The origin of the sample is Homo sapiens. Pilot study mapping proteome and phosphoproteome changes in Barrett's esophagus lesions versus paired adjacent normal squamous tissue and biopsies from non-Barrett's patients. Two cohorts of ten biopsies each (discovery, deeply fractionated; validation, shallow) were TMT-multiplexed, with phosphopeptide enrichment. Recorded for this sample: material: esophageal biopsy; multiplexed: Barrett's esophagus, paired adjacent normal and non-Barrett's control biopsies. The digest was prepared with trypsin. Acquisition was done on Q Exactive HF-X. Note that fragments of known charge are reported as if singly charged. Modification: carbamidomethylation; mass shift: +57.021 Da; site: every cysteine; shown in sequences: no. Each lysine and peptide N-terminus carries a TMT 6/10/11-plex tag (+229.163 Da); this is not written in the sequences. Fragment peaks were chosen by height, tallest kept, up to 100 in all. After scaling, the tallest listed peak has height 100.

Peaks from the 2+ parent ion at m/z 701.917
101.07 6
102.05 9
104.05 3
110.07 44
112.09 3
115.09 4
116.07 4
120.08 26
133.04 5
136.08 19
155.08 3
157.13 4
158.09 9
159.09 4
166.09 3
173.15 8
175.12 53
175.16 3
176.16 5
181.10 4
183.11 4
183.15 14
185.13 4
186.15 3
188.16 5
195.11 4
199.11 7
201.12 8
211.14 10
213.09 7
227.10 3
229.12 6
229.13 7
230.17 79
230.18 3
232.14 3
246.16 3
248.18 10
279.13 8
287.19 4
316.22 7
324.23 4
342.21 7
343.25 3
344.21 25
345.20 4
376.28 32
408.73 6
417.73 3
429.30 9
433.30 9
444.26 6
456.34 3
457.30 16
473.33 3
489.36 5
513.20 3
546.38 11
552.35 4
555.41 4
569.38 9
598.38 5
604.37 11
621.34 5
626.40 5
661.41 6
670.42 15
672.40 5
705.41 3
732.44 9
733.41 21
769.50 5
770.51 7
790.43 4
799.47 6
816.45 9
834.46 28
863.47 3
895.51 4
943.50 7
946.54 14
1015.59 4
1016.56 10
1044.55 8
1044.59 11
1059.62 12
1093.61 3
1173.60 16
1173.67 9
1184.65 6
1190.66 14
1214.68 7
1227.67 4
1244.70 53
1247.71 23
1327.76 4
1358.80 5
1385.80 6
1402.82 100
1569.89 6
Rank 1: NLFETPILAR (99%)
Mods: only the fixed ones; Elemental formula: C62[13C]4H108N15[15N]O17; Bond coverage: 8 of 9; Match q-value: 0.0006; Source protein: Lactadherin (MFGE8, Q08431); Organism: Homo sapiens; Measured neutral mass: 1401.819 Da; Stretches of unproven order: P6-I7
What each peak is:
102.05 imm(E)
112.09 imm(R-17)
120.08 imm(F)
158.09 y1-17
175.12 y1
229.13 y2-17
230.17 whole tag
246.16 y2
316.22 a1
324.23 internal-PIL
342.21 y3-17
344.21 b1
429.30 a2
457.30 b2
552.35 y5-17
569.38 y5
604.37 b3
670.42 y6
705.41 a4
733.41 b4
799.47 y7
816.45 b5-18
834.46 b5
946.54 y8
1044.59 b7
1059.62 y9
1402.82 p